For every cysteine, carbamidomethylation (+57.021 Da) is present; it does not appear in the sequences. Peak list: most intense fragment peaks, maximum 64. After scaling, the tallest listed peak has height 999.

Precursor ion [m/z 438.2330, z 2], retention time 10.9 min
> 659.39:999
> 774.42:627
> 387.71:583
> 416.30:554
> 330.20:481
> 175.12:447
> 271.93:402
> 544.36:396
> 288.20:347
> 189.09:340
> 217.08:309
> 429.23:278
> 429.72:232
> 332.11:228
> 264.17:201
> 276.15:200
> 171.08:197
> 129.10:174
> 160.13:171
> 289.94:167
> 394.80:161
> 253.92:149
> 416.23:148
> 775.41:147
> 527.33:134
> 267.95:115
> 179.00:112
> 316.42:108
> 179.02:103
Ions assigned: 175.12 y1, 288.20 y2, 416.30 y3, 544.36 y4, 659.39 y5, 330.20 y5(2+), 387.71 y6(2+), 217.08 b2, 332.11 b3, 527.33 y4-NH3, 264.17 y4-NH3(2+), 189.09 a2, 429.23 p-H2O(2+), 429.72 p-NH3(2+)
Potential peptides:
  TDDQKLR [near certain]
Mods: none
Molecular formula: C35H62N12O14
Matched intensity: 65%
Backbone bonds with an ion: 6 of 6
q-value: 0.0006
Observed mass: 874.451 Da
Order taken from the database: none

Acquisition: Enzyme used for proteolysis: trypsin. Spectra were recorded on LTQ Orbitrap Elite using HCD fragmentation.